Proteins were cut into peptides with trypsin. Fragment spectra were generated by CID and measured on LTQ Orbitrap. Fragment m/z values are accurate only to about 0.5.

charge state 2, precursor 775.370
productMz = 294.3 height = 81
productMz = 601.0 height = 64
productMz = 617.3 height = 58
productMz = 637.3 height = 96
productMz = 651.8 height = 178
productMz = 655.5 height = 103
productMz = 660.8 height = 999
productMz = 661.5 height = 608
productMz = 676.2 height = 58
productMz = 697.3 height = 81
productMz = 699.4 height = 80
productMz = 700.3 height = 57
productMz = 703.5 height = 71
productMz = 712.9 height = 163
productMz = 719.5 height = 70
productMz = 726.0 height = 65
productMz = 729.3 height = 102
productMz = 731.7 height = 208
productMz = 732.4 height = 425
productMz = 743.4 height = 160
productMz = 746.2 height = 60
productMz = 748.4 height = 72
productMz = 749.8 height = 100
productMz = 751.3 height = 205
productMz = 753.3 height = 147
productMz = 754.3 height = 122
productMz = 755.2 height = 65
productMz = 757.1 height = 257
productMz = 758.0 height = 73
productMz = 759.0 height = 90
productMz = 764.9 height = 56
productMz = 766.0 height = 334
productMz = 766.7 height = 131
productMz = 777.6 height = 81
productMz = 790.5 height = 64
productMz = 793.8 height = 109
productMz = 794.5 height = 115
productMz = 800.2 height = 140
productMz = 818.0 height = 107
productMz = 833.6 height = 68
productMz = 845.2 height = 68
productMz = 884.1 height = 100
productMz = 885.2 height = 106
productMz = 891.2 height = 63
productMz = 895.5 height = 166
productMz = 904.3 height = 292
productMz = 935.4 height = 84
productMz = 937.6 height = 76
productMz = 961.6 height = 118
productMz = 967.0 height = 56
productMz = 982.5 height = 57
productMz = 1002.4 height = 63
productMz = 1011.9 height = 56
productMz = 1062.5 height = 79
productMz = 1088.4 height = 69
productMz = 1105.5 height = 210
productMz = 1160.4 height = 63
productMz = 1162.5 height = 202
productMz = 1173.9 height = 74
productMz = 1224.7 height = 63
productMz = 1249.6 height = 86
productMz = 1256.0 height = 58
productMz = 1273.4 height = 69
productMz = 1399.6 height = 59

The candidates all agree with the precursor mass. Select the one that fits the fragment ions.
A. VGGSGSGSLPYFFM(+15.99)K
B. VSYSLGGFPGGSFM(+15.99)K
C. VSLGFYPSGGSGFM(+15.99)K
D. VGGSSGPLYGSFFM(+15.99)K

Answer D: VGGSSGPLYGSFFM(+15.99)K. Series b and y, matched ions: 7 for A, 3 for B, 4 for C and 10 for D.

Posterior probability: 99%
Matched peaks: 294.3 (y2), 732.4 (y6), 895.5 (y7), 1105.5 (y9), 1162.5 (y10), 1249.6 (y11), 697.3 (y13^2), 726.0 (y14^2), 655.5 (b8), 1088.4 (y9-17), 637.3 (b8-18), 790.5 (a9), 766.0 (parent-18^2)